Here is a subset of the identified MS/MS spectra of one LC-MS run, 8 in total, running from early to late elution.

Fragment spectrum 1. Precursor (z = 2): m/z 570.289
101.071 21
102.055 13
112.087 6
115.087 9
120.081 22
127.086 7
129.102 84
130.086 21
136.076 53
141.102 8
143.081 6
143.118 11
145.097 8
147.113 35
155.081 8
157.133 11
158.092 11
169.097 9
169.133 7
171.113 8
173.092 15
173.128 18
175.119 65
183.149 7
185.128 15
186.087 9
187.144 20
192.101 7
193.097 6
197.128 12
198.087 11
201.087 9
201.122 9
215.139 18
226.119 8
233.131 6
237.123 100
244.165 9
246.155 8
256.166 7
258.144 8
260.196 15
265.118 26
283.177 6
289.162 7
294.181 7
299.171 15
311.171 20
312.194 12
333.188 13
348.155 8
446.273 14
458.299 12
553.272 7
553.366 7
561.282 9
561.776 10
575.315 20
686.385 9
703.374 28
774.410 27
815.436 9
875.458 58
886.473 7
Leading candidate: TYTAQEISAR (very strong)
Peak identities: 175.119 = y1, 246.155 = y2, 333.188 = y3, 446.273 = y4, 575.315 = y5, 703.374 = y6, 774.410 = y7, 875.458 = y8, 265.118 = b2, 158.092 = y1-NH3, 348.155 = b3-H2O, 237.123 = a2, 561.282 = precursor-H2O++, 561.776 = precursor-NH3++, 145.097 = internal-TA-CO, 155.081 = internal-TA-H2O, 173.092 = internal-TA, 173.128 = internal-IS-CO, 201.122 = internal-IS, 101.071 = imm(Q), 102.055 = imm(E), 112.087 = imm(R-NH3), 136.076 = imm(Y)

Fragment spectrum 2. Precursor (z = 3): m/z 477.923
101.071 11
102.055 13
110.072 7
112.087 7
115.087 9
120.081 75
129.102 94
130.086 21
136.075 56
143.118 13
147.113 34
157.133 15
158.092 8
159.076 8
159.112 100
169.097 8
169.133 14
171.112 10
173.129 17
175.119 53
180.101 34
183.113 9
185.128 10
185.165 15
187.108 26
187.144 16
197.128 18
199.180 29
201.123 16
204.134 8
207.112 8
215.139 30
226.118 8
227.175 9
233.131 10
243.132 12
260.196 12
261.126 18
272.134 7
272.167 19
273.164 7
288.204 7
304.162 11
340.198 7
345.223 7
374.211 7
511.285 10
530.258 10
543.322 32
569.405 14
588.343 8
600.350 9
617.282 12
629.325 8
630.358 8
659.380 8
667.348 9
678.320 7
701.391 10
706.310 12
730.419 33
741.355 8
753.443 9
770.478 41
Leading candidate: LM(ox)IELDGTPNKGK (very strong)
Peak identities: 147.113 = y1, 204.134 = y2, 543.322 = y5, 272.167 = y5++, 701.391 = y7, 261.126 = b2, 374.211 = b3, 129.102 = y1-H2O, 130.086 = y1-NH3, 187.108 = y2-NH3, 197.128 = b2-CH4SO, 233.131 = a2, 102.055 = imm(E)

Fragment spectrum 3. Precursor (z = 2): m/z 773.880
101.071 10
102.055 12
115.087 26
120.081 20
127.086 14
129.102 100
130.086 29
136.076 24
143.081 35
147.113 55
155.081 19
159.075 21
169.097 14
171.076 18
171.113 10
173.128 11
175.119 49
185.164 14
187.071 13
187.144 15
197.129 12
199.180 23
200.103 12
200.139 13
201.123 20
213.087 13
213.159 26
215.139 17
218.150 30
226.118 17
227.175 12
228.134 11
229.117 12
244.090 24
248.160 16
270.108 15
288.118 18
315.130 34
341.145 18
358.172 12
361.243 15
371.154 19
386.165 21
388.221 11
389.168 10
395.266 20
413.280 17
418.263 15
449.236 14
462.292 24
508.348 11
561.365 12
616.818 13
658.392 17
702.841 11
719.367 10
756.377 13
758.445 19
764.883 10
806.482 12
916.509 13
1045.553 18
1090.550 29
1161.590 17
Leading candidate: AAGDAAGADKWDSLAK (very strong)
Peak identities: 147.113 = y1, 218.150 = y2, 418.263 = y4, 719.367 = y6, 1090.550 = y10, 1161.590 = y11, 616.818 = y12++, 702.841 = y14++, 143.081 = b2, 200.103 = b3, 315.130 = b4, 386.165 = b5, 129.102 = y1-H2O, 130.086 = y1-NH3, 200.139 = y2-H2O, 201.123 = y2-NH3, 115.087 = a2, 358.172 = a5, 244.090 = internal-AGD

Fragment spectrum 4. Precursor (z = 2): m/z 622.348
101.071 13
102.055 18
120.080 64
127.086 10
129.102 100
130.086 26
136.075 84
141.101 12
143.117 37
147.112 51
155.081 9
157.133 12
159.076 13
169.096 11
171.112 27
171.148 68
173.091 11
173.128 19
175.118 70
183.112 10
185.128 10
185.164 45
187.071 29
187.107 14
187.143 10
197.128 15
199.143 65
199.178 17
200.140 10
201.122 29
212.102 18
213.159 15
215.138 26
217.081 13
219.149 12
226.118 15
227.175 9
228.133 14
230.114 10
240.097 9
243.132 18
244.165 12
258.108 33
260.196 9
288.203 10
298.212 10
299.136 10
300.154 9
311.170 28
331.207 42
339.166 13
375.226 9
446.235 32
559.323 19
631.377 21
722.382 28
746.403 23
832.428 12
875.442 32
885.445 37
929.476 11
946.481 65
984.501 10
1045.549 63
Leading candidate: VVVAEDETLIR (very strong)
Peak identities: 175.118 = y1, 288.203 = y2, 631.377 = y5, 746.403 = y6, 875.442 = y7, 946.481 = y8, 1045.549 = y9, 199.143 = b2, 298.212 = b3, 171.148 = a2, 300.154 = internal-VAE, 102.055 = imm(E)

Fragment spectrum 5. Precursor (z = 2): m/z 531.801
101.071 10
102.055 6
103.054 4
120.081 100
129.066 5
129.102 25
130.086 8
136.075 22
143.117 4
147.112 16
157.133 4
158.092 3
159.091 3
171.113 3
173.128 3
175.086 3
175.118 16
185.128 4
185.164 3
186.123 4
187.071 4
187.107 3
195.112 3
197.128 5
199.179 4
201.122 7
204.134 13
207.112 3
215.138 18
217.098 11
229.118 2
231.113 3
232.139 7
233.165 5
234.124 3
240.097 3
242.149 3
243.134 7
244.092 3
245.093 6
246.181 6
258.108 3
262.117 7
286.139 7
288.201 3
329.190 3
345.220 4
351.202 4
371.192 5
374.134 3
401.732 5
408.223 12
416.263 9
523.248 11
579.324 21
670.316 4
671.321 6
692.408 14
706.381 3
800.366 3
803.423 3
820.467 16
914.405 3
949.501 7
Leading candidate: IEQLYALGR (very strong)
Peak identities: 175.118 = y1, 232.139 = y2, 416.263 = y4, 579.324 = y5, 692.408 = y6, 820.467 = y7, 949.501 = y8, 243.134 = b2, 371.192 = b3, 158.092 = y1-NH3, 215.138 = a2, 242.149 = internal-ALG, 101.071 = imm(Q), 102.055 = imm(E), 136.075 = imm(Y)

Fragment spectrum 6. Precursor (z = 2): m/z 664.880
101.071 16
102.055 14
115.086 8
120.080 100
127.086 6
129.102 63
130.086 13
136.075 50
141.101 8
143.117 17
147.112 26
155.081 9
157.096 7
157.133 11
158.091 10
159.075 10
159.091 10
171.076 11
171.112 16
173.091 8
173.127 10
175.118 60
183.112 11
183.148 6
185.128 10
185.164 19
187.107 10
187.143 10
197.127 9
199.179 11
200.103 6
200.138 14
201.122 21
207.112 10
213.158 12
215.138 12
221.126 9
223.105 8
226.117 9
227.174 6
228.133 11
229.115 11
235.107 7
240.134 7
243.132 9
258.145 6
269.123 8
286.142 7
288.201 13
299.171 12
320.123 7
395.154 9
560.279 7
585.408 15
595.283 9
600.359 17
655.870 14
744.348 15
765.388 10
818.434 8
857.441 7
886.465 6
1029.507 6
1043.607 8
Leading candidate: ERTELDLIALR (very strong)
Peak identities: 175.118 = y1, 288.201 = y2, 585.408 = y5, 1043.607 = y9, 600.359 = y10++, 744.348 = b6, 857.441 = b7, 158.091 = y1-NH3, 269.123 = b2-NH3, 102.055 = a1, 655.870 = precursor-H2O++

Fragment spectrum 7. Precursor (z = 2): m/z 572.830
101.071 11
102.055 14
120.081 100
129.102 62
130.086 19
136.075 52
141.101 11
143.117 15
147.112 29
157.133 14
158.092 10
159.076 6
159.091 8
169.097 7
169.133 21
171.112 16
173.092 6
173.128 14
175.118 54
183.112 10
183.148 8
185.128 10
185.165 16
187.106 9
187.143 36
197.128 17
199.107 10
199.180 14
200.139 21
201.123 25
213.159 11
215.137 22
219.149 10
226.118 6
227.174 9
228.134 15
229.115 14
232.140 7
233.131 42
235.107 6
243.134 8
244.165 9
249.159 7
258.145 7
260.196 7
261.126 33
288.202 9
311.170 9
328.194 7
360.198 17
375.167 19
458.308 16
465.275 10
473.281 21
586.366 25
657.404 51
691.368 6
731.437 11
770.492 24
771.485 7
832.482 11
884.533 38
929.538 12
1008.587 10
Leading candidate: M(ox)LNIAIIGAGR (very strong)
Peak identities: 175.118 = y1, 232.140 = y2, 360.198 = y4, 473.281 = y5, 586.366 = y6, 657.404 = y7, 770.492 = y8, 884.533 = y9, 261.126 = b2, 375.167 = b3, 158.092 = y1-NH3, 197.128 = b2-CH4SO, 311.170 = b3-CH4SO, 233.131 = a2

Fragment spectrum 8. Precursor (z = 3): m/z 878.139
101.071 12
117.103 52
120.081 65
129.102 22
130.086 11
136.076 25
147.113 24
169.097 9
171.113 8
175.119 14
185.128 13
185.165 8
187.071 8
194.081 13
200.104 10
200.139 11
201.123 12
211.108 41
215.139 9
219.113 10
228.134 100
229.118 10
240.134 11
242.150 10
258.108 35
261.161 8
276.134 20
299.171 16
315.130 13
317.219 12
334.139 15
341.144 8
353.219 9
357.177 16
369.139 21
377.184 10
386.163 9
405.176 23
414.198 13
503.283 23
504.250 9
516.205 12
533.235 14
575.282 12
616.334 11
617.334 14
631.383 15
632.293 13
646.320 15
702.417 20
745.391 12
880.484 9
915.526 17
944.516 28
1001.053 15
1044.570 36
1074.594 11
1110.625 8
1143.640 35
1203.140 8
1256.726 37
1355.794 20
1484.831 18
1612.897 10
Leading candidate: VQADAFLGAFQEVLVENVAKGEAVK (very strong)
Peak identities: 147.113 = y1, 317.219 = y3, 503.283 = y5, 631.383 = y6, 702.417 = y7, 915.526 = y9, 1044.570 = y10, 1143.640 = y11, 1256.726 = y12, 1355.794 = y13, 1484.831 = y14, 1612.897 = y15, 880.484 = y16++, 944.516 = y18++, 1001.053 = y19++, 1074.594 = y20++, 1203.140 = y23++, 228.134 = b2, 299.171 = b3, 414.198 = b4, 745.391 = b7, 129.102 = y1-H2O, 130.086 = y1-NH3, 211.108 = b2-NH3, 200.139 = a2, 171.113 = internal-LG, 187.071 = internal-AD, 200.104 = internal-QA, 201.123 = internal-EV-CO, 219.113 = internal-AF, 229.118 = internal-EV, 242.150 = internal-LGA, 258.108 = internal-QE, 261.161 = internal-FL, 276.134 = internal-FQ, 315.130 = internal-QAD, 334.139 = internal-DAF, 357.177 = internal-QEV, 405.176 = internal-FQE, 504.250 = internal-FQEV, 101.071 = imm(Q), 120.081 = imm(F)

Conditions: Dental calculus (5–10 mg) demineralized in 0.5 M EDTA, lysed in SDS/DTT buffer, FASP with urea washes, iodoacetamide alkylation, overnight trypsin digestion, C18 StageTip cleanup; label-free LC-MS/MS on a Q Exactive HF-X. Sample conditions: organism: Homo sapiens; material: dental calculus; extract: EDTA demineralization, FASP tryptic digest. Protein cleavage by trypsin.